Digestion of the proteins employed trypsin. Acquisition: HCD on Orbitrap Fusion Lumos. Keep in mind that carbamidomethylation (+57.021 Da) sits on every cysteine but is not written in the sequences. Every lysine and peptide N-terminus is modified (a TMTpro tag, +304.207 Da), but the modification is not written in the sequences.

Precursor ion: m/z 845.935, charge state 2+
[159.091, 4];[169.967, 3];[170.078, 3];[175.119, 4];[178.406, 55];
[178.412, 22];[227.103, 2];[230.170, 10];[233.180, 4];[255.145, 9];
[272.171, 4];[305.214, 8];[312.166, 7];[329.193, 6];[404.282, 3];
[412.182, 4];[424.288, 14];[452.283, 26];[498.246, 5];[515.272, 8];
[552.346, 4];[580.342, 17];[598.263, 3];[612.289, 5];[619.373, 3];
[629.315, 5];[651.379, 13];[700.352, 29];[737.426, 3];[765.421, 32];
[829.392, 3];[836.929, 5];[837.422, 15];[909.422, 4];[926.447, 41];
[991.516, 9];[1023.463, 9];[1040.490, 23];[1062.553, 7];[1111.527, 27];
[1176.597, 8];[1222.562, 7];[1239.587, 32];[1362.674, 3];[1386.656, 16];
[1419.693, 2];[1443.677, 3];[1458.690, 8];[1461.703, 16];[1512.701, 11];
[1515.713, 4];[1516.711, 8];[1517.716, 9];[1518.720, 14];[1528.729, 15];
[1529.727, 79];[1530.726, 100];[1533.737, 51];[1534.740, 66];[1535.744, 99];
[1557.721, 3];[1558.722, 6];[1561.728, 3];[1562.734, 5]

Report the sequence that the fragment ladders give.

The precursor sits at m/z 845.935 with charge 2+, so the neutral mass is 1689.855 Da.

Stepping through the y ions from the C-terminus, beginning from water plus a proton (19.018):
y1 175.119: +156.101 = R
y2 272.171: +97.052 = P
y3 329.193: +57.022 = G
y4 515.272: +186.079 = W
y5 629.315: +114.043 = N
y6 700.352: +71.037 = A
y7 829.392: +129.040 = E
y8 926.447: +97.055 = P
y9 1040.490: +114.043 = N
y10 1111.527: +71.037 = A
y11 1239.587: +128.060 = Q
Step from the final y ion to the whole peptide (MH+): 451.28 = F with the terminal +304.21

b series, N-terminal end first, starting from the mass of a proton (1.007):
b1 452.283: +451.276 = F with the terminal +304.21
b2 580.342: +128.059 = Q
b3 651.379: +71.037 = A
b4 765.421: +114.042 = N
b6 991.516: +226.095 = a gap that may be E + P (this step gives no order)
b7 1062.553: +71.037 = A
b8 1176.597: +114.044 = N
b9 1362.674: +186.077 = W
b10 1419.693: +57.019 = G
Step from the last b ion to MH+ less water: 253.16 = a gap that may be P + R (this step gives no order)

The matched peptide reads FQANPEANWGPR and has a calculated mass of 1689.855 Da.

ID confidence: high
Peak assignments: 175.12 y1 | 272.17 y2 | 329.19 y3 | 515.27 y4 | 629.32 y5 | 700.35 y6 | 829.39 y7 | 926.45 y8 | 1040.49 y9 | 1111.53 y10 | 1239.59 y11 | 452.28 b1 | 580.34 b2 | 651.38 b3 | 765.42 b4 | 991.52 b6 | 1062.55 b7 | 1176.60 b8 | 1362.67 b9 | 1419.69 b10 | 255.15 y2-NH3 | 312.17 y3-NH3 | 498.25 y4-NH3 | 612.29 y5-NH3 | 909.42 y8-NH3 | 1023.46 y9-NH3 | 1222.56 y11-NH3 | 424.29 a1 | 552.35 a2 | 737.43 a4 | 836.93 parent-H2O^2 | 837.42 parent-NH3^2 | 412.18 internal ANPE | 598.26 internal PEANW | 159.09 imm(W) | 305.21 whole tag